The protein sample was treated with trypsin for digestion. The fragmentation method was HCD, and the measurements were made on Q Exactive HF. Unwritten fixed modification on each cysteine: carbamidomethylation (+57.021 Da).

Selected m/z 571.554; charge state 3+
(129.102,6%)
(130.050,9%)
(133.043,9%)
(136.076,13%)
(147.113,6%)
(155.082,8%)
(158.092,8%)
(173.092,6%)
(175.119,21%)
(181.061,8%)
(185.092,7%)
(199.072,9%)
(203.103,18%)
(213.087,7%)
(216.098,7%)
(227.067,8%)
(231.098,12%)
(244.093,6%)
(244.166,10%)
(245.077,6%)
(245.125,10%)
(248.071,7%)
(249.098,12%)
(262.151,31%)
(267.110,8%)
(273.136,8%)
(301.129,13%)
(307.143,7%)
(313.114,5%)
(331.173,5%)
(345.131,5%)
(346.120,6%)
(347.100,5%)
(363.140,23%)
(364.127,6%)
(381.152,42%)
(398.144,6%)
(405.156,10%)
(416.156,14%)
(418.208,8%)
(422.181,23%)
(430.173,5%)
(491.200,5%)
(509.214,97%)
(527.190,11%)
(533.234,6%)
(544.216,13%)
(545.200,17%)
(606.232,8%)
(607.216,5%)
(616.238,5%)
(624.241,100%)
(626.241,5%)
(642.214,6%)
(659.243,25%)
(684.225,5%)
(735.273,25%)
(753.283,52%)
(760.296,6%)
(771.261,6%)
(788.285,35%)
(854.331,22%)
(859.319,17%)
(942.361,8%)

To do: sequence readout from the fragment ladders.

Converting the precursor at m/z 571.554 (3+) to neutral mass gives 1711.640 Da.

For the y series, read from the C-terminus and start from water plus a proton (19.018):
y1 175.119: +156.101 = R
y2 262.151: +87.032 = S
y3 422.181: +160.030 = C(+57.02)
y4 509.214: +87.033 = S
y5 624.241: +115.027 = D
y6 753.283: +129.042 = E
y7 854.331: +101.048 = T
Subtract the last y ion from the whole peptide (MH+): 858.32 = unidentified residues

b-ion series, N-terminus onward, starting at 1.007 (a proton):
b2 244.093: +243.086 = possibly D + Q, or E + N, or G + W (order not shown)
b3 381.152: +137.059 = H
b4 544.216: +163.064 = Y
b5 659.243: +115.027 = D
b6 788.285: +129.042 = E
b7 859.319: +71.034 = A

From these steps alone: [gap 243.086]HYDEATEDSCSR.

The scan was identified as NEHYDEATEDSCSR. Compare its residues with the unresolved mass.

NE weighs 243.086, for the gap of 243.086.
Total: 1711.638 Da calculated, 1711.640 Da from the precursor.

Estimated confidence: 0.99
Matched peaks:
  624.241 y5
  509.214 y4
  753.283 y6
  381.152 b3
  788.285 b6
  262.151 y2
  659.243 b5
  422.181 y3
  363.140 b3-18
  854.331 y7
  175.119 y1
  203.103 internal TE-28
  545.200 internal EHYD
  859.319 b7
  416.156 internal HYD
  301.129 internal HY
  544.216 b4
  136.076 Y immonium
  231.098 internal TE
  249.098 internal EH-18
  527.190 b4-17
  405.156 y3-17
  245.125 y2-17
  133.043 C(cam) immonium
  227.067 b2-17
  155.082 internal AT-18
  273.136 internal HY-28
  158.092 y1-17
  942.361 b8-18
  267.110 internal EH
  606.232 y5-18
  213.087 internal TE-18
  216.098 a2
  248.071 internal SC
  245.077 internal DE
  771.261 b6-17
  364.127 b3-17
  173.092 internal AT
  244.093 b2
  642.214 b5-17
  607.216 y5-17
  491.200 y4-18
  430.173 internal EHY